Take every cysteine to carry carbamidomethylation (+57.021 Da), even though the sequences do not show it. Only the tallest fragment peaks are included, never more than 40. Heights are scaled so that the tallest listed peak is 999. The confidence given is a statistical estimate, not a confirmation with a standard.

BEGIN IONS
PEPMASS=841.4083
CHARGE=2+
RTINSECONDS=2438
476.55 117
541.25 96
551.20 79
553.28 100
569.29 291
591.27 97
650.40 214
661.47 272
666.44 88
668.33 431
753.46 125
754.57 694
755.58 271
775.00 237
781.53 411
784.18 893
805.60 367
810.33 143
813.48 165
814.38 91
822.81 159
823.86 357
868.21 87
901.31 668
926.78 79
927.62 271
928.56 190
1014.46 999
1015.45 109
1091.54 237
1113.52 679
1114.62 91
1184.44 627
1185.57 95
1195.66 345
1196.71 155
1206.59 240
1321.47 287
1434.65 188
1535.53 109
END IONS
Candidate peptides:
#1 DSGTHAVIFYDDLTK	0.99
Chemical formula: C75H112N18O26 | Calculated mass: 1680.7995 Da | Precursor error: +1.5 ppm | Share of listed intensity explained: 76% | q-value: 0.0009 | Precursor neutral mass: 1680.802 Da
Fragment ions: y8 at 1014.46; y14++ at 784.18; y6 at 754.57; y9 at 1113.52; y7 at 901.31; y10 at 1184.44; b7 at 668.33; b8 at 781.53; b6 at 569.29; b12 or y11 at 1321.47; y11++ or b12++ at 661.47; y6 13C at 755.58; b11 at 1206.59; b10 at 1091.54; y14-H2O++ at 775.00; b7-H2O at 650.40; b13 at 1434.65; a8 at 753.46; y8 13C at 1015.45; b14 at 1535.53; y5 at 591.27; a6 at 541.25; y10 13C at 1185.57; y9 13C at 1114.62; b6-H2O at 551.20

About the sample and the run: Conditions of this sample: organism: Thraustochytrium sp; strain: ATCC 26185; material: cells; treatment: NaCl 0 g/L. Proteolysis: trypsin. Fragmentation technique: CID. Fragment masses are of low resolution, good to about 0.5 m/z.